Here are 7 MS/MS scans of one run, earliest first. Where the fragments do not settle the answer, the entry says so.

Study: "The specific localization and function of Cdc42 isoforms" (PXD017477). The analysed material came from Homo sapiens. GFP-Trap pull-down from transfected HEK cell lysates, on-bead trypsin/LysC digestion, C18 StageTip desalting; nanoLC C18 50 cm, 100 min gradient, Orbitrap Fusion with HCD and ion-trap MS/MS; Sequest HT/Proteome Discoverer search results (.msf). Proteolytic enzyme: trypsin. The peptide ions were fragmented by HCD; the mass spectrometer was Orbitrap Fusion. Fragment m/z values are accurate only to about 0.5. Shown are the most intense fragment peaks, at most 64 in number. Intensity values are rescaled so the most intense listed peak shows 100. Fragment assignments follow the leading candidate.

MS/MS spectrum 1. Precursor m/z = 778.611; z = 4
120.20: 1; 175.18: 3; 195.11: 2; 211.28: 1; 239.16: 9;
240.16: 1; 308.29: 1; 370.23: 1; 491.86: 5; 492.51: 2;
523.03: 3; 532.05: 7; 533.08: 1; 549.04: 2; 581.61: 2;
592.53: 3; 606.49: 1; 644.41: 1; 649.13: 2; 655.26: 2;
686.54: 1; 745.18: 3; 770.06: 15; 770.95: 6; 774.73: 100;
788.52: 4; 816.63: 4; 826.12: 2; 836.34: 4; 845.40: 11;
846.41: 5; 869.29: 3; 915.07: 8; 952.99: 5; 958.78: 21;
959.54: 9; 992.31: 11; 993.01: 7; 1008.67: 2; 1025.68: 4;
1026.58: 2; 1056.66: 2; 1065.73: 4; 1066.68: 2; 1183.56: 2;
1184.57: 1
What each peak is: y1+ +R at 175.18; y8+ at 788.52; y9+ +G at 845.40; y10++ +H at 491.86; y11++ +N at 549.04; y12++ +S at 592.53; y20++ at 1025.68; y25+++ at 836.34; y26+++ +V at 869.29; y27+++ +H at 915.07; y28+++ +M at 958.78; y29+++ +T at 992.31; b2+ +HT at 239.16; b3+ +M at 370.23; b10++ at 532.05; b11++ +V at 581.61; b19++ at 1008.67; b20++ +N at 1065.73; b16-H2O++ at 826.12; y9+ iso1 at 846.41
Assignment: HTMHVGR(+14.02)GGDVFGDTSFLSNHGGSSGSTHR
P(correct): 0.80
Could also be: nothing close
Precursor neutral mass: 3110.415 Da

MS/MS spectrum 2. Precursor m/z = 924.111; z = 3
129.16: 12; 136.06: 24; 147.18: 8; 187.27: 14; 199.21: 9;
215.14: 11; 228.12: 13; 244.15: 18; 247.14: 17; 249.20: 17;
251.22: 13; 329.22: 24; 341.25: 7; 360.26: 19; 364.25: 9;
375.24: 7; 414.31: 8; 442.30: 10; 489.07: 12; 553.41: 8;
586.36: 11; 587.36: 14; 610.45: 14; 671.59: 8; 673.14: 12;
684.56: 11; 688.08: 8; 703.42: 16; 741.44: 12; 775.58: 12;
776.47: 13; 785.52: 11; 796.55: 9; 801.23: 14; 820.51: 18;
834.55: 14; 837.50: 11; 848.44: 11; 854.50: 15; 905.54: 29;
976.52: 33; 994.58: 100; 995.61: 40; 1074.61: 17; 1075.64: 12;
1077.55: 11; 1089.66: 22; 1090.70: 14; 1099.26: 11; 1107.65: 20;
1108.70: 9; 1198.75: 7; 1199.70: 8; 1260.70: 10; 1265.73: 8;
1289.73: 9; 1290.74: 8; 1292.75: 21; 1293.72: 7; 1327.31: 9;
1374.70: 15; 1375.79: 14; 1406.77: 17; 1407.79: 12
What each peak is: y1+ +K at 147.18; y6+ at 703.42; y7+ +M at 834.55; y8+ +A at 905.54; y9+ +A at 976.52; y10+ +L at 1089.66; y12+ +SL at 1289.73; b2+ +NE at 244.15; b3+ +M at 375.24; b11++ at 684.56; y1-H2O+ at 129.16; y3-NH3+ at 414.31; b13-H2O++ at 775.58; y10+ iso1 at 1090.70; y12+ iso1 at 1290.74
Assignment: NEMNCKEDQFQLSLLAAMGNTQRK at M+1
P(correct): 0.90
Could also be: nothing close
Source protein: Coatomer subunit beta (COPB1, P53618); Precursor neutral mass: 2769.311 Da (M+1 peak)

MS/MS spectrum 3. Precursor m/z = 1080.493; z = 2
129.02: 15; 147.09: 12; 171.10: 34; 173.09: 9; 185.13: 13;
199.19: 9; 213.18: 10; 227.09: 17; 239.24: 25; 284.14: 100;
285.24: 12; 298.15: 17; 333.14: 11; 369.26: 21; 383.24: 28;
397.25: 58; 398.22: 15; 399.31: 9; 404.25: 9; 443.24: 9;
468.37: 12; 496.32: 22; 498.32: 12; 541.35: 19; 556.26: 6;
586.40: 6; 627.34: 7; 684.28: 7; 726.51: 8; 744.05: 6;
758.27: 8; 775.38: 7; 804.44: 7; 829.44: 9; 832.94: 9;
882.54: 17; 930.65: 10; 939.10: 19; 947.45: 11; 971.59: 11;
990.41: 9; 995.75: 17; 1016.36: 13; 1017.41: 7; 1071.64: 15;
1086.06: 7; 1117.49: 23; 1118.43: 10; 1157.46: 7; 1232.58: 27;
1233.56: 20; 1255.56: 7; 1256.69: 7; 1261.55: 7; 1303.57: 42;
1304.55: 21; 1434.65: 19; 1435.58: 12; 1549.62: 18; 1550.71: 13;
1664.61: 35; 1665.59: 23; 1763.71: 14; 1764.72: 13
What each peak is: y1+ +K at 147.09; y3+ +AD at 333.14; y4+ +A at 404.25; y5+ +H at 541.35; y14+ at 1434.65; y15+ +D at 1549.62; y15++ at 775.38; y16+ +D at 1664.61; y16++ at 832.94; y17+ +V at 1763.71; y17++ at 882.54; y18++ +L at 939.10; y19++ +I at 995.75; b2+ +VA at 171.10; b3+ +I at 284.14; b4+ +L at 397.25; b5+ +V at 496.32; b7+ +DD at 726.51; y1-H2O+ at 129.02; y6-NH3+ at 627.34; a4+ at 369.26; a5+ at 468.37; precursor-H2O++ at 1071.64; b4+ iso1 at 398.22; y14+ iso1 at 1435.58; y15+ iso1 at 1550.71; y16+ iso1 at 1665.59; y17+ iso1 at 1764.72
Assignment: VAILVDDM[+15.9949]AD[-18.0106]TCGTICHAADK
P(correct): 0.15
Could also be: VAILVDDM[+15.9949]ADTCGT[-18.0106]ICHAADK (confidence 0.10); VAILVDDM[+15.9949]ADT[-18.0106]CGTICHAADK (confidence 0.10)
The doubt is over which residue is modified.
Precursor neutral mass: 2158.971 Da

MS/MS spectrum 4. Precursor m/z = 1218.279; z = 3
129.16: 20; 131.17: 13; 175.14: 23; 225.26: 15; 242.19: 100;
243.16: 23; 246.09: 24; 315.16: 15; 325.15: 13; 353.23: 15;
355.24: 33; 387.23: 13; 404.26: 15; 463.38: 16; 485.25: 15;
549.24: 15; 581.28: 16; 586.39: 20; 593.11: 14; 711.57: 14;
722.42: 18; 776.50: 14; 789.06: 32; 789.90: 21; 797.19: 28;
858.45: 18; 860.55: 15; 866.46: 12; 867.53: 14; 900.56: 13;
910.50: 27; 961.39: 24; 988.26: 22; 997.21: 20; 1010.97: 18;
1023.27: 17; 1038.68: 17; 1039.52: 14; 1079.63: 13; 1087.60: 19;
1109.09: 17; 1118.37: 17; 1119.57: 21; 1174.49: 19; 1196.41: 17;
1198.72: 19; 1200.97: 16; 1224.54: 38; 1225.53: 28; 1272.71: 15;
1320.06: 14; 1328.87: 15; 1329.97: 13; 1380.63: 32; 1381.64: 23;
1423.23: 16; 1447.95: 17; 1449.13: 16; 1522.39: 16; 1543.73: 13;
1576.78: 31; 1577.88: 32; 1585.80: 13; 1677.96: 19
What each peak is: y1+ +R at 175.14; y2+ +A at 246.09; y5+ +GDY at 581.28; y8+ +LSE at 910.50; y11+ +GEQ at 1224.54; y13+ +GV at 1380.63; y15+ +PV at 1576.78; y15++ at 789.06; y16+ +T at 1677.96; b2+ +IQ at 242.19; b3+ +L at 355.24; b7+ at 867.53; b17++ at 988.26; b18++ +T at 1038.68; b6-NH3+ at 722.42; y11+ iso1 at 1225.53; y13+ iso1 at 1381.64; y15+ iso1 at 1577.88
Assignment: IQLQQQQQQSCQHLGLLTPVGVGEQLSEGDYAR at M+1
P(correct): 0.90
Could also be: nothing close
Source protein: Ankyrin repeat domain-containing protein 17 (ANKRD17, O75179); Precursor neutral mass: 3651.815 Da (M+1 peak)

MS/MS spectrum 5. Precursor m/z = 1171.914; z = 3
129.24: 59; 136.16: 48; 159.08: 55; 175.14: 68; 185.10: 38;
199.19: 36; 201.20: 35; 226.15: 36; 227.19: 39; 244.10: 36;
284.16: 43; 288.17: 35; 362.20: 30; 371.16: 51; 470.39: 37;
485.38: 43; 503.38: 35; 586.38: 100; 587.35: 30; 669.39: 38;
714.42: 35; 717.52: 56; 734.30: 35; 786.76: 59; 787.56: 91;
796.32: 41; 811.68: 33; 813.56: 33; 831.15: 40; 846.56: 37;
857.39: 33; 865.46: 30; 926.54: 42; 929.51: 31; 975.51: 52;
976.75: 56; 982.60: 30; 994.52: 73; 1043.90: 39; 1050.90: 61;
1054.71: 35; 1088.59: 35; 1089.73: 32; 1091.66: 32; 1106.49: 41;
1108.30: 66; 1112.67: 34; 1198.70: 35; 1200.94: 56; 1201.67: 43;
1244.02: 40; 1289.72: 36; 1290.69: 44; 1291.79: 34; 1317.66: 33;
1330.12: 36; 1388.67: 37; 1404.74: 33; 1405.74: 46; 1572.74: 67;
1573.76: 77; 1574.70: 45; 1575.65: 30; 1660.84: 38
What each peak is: y1+ +R at 175.14; y2+ +L at 288.17; y4+ +NT at 503.38; y6+ +TL at 717.52; y7+ +E at 846.56; y8+ +E at 975.51; y9+ +L at 1088.59; y11+ +SN[+0.9840] at 1290.69; y12+ +D at 1405.74; y14+ +PA at 1573.76; y14++ at 787.56; y15+ +S at 1660.84; b2+ +LL at 227.19; b4+ +QD at 470.39; b22++ at 1112.67; a2+ at 199.19; y11+ iso1 at 1291.79; y14+ iso1 at 1574.70
Assignment: LLQDSLGGNSHTLMIACVSPADSN[+0.9840]LEETLNTLR
P(correct): 0.75
Could also be: nothing close
Precursor neutral mass: 3512.720 Da

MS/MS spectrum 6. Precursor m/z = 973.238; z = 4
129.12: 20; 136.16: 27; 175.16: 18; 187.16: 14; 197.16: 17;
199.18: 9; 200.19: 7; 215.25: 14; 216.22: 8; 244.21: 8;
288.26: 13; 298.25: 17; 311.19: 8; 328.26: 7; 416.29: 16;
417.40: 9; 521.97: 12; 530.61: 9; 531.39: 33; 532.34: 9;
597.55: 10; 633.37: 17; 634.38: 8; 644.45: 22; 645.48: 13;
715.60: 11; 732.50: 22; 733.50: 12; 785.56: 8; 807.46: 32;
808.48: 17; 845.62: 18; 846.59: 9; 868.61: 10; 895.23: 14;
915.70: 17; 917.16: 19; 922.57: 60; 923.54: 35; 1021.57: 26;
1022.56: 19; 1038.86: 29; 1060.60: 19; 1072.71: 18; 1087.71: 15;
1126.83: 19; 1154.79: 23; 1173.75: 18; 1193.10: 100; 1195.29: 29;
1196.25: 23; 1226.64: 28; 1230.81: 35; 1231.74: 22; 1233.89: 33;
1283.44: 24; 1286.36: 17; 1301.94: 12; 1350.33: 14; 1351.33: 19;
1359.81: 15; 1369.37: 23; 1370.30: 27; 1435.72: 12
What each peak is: y1+ +R at 175.16; y2+ +L at 288.26; y4+ +NE at 531.39; y5+ +L at 644.45; y6+ +Y at 807.46; y7+ +D at 922.57; y8+ +V at 1021.57; y18++ at 1087.71; y20++ +SQ at 1195.29; y21++ +A at 1230.81; b5+ at 633.37; b6+ +V at 732.50; b7+ +L at 845.62; b9+ +NT at 1060.60; b10+ +L at 1173.75; b11+ +Q at 1301.94; b12++ +Q at 715.60; b24++ at 1369.37; Y immonium at 136.16; y4+ iso1 at 532.34; b6+ iso1 at 733.50; y6+ iso1 at 808.48; b7+ iso1 at 846.59; y7+ iso1 at 923.54; y8+ iso1 at 1022.56
Assignment: KYLEVVLNTLQQASQAQVDKSDYDMVDYLNELR at M+1
P(correct): 0.75
Could also be: nothing close
Precursor neutral mass: 3888.923 Da (M+1 peak)

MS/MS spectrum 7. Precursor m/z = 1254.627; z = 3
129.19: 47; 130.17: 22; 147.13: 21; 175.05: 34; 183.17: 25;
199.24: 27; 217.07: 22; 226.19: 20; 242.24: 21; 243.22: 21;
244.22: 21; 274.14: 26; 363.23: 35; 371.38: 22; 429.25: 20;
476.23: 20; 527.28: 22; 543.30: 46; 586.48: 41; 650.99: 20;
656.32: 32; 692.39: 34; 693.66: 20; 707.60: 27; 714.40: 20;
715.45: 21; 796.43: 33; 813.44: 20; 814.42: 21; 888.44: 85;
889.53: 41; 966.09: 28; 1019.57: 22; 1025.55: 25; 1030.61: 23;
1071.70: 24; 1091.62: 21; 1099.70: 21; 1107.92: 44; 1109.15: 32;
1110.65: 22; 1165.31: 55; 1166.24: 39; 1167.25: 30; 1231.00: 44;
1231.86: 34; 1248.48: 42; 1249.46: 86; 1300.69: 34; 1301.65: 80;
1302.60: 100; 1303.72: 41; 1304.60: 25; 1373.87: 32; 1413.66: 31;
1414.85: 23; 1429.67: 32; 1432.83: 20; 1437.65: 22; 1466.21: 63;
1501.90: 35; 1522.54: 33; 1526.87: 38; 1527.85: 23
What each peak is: y1+ +K at 147.13; y3+ +TD at 363.23; y4+ +L at 476.23; y6+ +SE at 692.39; y8+ +PV at 888.44; y9+ +M at 1019.57; y12+ +PNA at 1301.65; y13+ +M at 1432.83; y25++ at 1373.87; b11+ at 1300.69; b11++ at 650.99; b12+ +L at 1413.66; b12++ at 707.60; b13+ +L at 1526.87; b14++ +V at 813.44; b19++ at 1107.92; b20++ +D at 1165.31; b25++ at 1437.65; y1-H2O+ at 129.19; b21++ or y22++ at 1231.00; precursor-H2O+++ at 1248.48; y8+ iso1 at 889.53; b12+ iso1 at 1414.85; b13+ iso1 at 1527.85
Assignment: MLQEDELRDAVLLVFANKQDMPNAMPVSELTDK at M+1
P(correct): 0.80
Could also be: MLQEDELRDAVLLVFAN(+0.98)KQDMPNAMPVSELTDK (confidence 0.05)
The extra dalton could be deamidation or an isotope peak.
Source protein: ADP-ribosylation factor 5 (ARF5, P84085); Precursor neutral mass: 3760.859 Da (M+1 peak)